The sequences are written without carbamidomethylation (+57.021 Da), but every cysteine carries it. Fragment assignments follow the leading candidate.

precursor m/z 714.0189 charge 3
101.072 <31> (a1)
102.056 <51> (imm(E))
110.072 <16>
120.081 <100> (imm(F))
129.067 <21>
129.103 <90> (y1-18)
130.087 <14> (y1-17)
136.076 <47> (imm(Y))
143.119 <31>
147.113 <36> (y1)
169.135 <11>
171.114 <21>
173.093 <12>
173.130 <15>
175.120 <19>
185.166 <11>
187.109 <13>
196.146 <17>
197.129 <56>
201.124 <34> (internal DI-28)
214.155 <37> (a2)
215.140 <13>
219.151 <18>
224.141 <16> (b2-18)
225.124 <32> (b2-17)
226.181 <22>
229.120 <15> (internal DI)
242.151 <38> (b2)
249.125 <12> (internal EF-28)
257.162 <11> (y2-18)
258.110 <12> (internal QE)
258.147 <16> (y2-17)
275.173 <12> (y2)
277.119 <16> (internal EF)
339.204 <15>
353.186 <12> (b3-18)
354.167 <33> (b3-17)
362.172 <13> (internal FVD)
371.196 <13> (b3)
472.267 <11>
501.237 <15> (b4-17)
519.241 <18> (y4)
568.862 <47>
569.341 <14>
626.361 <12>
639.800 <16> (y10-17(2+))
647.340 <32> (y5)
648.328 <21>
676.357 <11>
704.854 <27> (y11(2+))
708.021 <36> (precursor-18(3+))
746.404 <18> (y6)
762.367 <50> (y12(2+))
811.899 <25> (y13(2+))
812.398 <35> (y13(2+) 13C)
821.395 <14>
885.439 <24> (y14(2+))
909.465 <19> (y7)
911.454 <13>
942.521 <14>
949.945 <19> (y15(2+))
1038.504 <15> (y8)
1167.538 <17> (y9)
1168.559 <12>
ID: QLEFVDIQEEYVKDEQK
Estimated confidence: near certain, 99%
Calculated monoisotopic mass: 2139.0372 Da
Bond coverage: 13 of 16
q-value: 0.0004
Protein: 26S proteasome regulatory subunit 6B homolog (AXG93_3310s1180, A0A176W110)
Position in protein: 47-63
Species: Marchantia polymorpha
Observed mass: 2139.035 Da

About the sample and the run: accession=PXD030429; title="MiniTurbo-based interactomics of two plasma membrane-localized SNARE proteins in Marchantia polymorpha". The specimen is from Marchantia polymorpha. Digest: trypsin. The instrument in this experiment was Q Exactive; ions were fragmented by HCD.